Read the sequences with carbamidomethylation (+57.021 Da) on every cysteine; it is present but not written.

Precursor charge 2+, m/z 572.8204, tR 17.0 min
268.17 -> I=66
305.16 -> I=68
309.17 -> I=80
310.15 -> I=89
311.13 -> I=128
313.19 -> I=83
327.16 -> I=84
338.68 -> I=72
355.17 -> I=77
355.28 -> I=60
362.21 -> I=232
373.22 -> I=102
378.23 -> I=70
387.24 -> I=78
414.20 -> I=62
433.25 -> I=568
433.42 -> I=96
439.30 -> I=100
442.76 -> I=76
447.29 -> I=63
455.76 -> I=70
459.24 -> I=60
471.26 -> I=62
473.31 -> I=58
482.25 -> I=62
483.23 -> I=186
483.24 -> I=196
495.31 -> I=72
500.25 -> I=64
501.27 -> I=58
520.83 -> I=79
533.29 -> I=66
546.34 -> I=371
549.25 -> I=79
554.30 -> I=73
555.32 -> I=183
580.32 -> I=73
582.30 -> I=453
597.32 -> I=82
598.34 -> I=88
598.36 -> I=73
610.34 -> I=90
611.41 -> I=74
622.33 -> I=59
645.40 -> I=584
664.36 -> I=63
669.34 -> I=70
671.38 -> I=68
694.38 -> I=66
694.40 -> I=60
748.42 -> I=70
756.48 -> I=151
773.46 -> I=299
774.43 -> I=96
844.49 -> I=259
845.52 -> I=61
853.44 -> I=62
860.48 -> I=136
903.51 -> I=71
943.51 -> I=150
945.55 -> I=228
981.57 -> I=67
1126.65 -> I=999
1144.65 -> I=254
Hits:
- QATAQVLASQK, 99%
Formula: C48H85N15O17
Calculated monoisotopic mass: 1143.6248 Da
Mass error: +1.3 ppm
Matched intensity: 44%
Bond coverage: 7 of 10
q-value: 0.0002
Precursor neutral mass: 1143.626 Da
Stretches of unproven order: Q1-A2, S9-K11
Assigned peaks:
268.17 -> I=66 unassigned
305.16 -> I=68 unassigned
309.17 -> I=80 unassigned
310.15 -> I=89 unassigned
311.13 -> I=128 unassigned
313.19 -> I=83 unassigned
327.16 -> I=84 unassigned
338.68 -> I=72 unassigned
355.17 -> I=77 b4-NH3
355.28 -> I=60 unassigned
362.21 -> I=232 y3
373.22 -> I=102 unassigned
378.23 -> I=70 y7-H2O++
387.24 -> I=78 y7++
414.20 -> I=62 unassigned
433.25 -> I=568 y4
433.42 -> I=96 unassigned
439.30 -> I=100 unassigned
442.76 -> I=76 unassigned
447.29 -> I=63 unassigned
455.76 -> I=70 unassigned
459.24 -> I=60 unassigned
471.26 -> I=62 unassigned
473.31 -> I=58 unassigned
482.25 -> I=62 b5-H2O
483.23 -> I=186 b5-NH3
483.24 -> I=196 unassigned
495.31 -> I=72 unassigned
500.25 -> I=64 b5
501.27 -> I=58 unassigned
520.83 -> I=79 unassigned
533.29 -> I=66 unassigned
546.34 -> I=371 y5
549.25 -> I=79 unassigned
554.30 -> I=73 unassigned
555.32 -> I=183 unassigned
580.32 -> I=73 unassigned
582.30 -> I=453 b6-NH3
597.32 -> I=82 unassigned
598.34 -> I=88 unassigned
598.36 -> I=73 unassigned
610.34 -> I=90 unassigned
611.41 -> I=74 unassigned
622.33 -> I=59 unassigned
645.40 -> I=584 y6
664.36 -> I=63 unassigned
669.34 -> I=70 unassigned
671.38 -> I=68 unassigned
694.38 -> I=66 b7-H2O
694.40 -> I=60 unassigned
748.42 -> I=70 unassigned
756.48 -> I=151 unassigned
773.46 -> I=299 y7
774.43 -> I=96 unassigned
844.49 -> I=259 y8
845.52 -> I=61 unassigned
853.44 -> I=62 b9-NH3
860.48 -> I=136 unassigned
903.51 -> I=71 unassigned
943.51 -> I=150 unassigned
945.55 -> I=228 y9
981.57 -> I=67 unassigned
1126.65 -> I=999 unassigned
1144.65 -> I=254 p

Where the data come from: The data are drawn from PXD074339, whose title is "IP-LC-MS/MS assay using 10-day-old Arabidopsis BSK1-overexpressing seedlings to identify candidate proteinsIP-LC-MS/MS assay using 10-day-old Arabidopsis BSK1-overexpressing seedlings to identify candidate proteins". Sample species: Arabidopsis thaliana. Experimental condition: material: seedlings; time: 10 days; extract: anti-GFP immunoprecipitation. The sample was digested using trypsin. Spectra were acquired by CID fragmentation; the instrument was timsTOF Pro.